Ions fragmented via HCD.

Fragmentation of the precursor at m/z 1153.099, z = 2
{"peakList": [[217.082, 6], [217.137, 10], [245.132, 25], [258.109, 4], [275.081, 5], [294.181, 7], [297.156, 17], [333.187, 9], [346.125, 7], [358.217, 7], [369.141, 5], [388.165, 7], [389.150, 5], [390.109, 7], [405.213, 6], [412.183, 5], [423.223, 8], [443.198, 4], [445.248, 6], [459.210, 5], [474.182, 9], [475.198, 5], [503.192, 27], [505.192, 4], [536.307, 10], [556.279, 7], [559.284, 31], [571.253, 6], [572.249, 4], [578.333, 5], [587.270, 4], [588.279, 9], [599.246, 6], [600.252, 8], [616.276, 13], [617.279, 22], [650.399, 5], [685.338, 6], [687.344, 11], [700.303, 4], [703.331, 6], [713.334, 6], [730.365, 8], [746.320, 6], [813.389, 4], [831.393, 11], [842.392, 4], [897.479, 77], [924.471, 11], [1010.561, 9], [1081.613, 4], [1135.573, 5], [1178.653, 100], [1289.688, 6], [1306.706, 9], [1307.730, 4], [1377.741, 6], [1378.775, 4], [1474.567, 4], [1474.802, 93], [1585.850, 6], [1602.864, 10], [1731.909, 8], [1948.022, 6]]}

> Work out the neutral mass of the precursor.
The value is 2304.183 Da, the product of (m/z − 1.00728) and 2.

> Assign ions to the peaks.
333.187 y3, 559.284 y5, 687.344 y6, 897.479 y8, 1010.561 y9, 1081.613 y10, 1178.653 y11, 1306.706 y12, 1377.741 y13, 1474.802 y14, 1602.864 y15, 1731.909 y16, 245.132 b2, 358.217 b3, 445.248 b4, 703.331 b6, 831.393 b7, 1289.688 y12-NH3, 1585.850 y15-NH3, 556.279 b5-H2O, 813.389 b7-H2O, 217.137 a2, 217.082 SE internal, 258.109 EQ internal, 297.156 QPA internal, 346.125 SEE internal, 412.183 QPEG internal, 459.210 ISEE internal, 474.182 SEEQ internal, 578.333 PAQPAL internal

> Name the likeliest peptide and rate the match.
MLISEEQPAQPALPIQPEGTR [very high, 99%]

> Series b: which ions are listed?
b2, b3, b4, b6 and b7.

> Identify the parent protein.
Type 2 phosphatidylinositol 4,5-bisphosphate 4-phosphatase (PIP4P2, Q8N4L2), residues 131 to 151.